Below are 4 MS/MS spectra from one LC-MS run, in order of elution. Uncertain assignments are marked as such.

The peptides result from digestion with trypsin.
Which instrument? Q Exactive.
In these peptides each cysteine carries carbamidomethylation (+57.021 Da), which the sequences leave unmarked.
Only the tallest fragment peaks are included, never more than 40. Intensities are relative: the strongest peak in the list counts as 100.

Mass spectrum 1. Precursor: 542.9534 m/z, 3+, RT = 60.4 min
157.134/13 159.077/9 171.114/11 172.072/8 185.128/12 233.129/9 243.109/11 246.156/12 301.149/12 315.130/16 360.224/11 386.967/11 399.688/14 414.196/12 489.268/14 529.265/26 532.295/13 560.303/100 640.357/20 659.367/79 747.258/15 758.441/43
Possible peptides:
1. IAENAGANGAVVAENVK, probable, 90%
Marked peaks:
- a2, 157.13
- internal AV, 171.11
- internal NG, 172.07
- b2, 185.13
- internal NAG, 243.11
- internal AEN, 315.13
- y3, 360.22
- internal VAEN, 414.20
- y4, 489.27
- y5, 560.30
- y6, 659.37
- y7, 758.44

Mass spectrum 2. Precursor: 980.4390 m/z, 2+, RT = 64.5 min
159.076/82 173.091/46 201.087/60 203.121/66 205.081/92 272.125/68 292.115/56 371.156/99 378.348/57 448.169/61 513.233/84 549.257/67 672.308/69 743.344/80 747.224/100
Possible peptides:
1. VMPGSEAAQQQQAEAAASAD, uncertain, 60%
Marked peaks:
- a2, 203.12
- y2, 205.08
- internal EAA, 272.13
- y3, 292.12
- internal PGSE, 371.16
- internal PGSEAA, 513.23
- b7, 672.31
- b8, 743.34

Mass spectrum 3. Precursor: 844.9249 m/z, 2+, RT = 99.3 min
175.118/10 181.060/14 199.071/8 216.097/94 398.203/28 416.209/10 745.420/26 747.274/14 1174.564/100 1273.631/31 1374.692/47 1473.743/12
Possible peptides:
1. SQVTVGENEGIESALR, probable, 90%
Marked peaks:
- y1, 175.12
- b2-NH3, 199.07
- b2, 216.10
- b4-H2O, 398.20
- b4, 416.21
- y7, 745.42
- y11, 1174.56
- y12, 1273.63
- y13, 1374.69
- y14, 1473.74

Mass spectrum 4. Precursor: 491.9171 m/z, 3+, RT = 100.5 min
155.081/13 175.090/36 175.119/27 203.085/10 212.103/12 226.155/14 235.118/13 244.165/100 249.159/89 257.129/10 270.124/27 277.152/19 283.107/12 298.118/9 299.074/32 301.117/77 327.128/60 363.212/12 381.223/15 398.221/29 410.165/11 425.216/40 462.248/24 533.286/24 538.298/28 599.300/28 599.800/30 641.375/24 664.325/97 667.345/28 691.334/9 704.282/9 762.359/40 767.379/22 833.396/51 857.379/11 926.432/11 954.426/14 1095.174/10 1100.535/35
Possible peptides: unidentified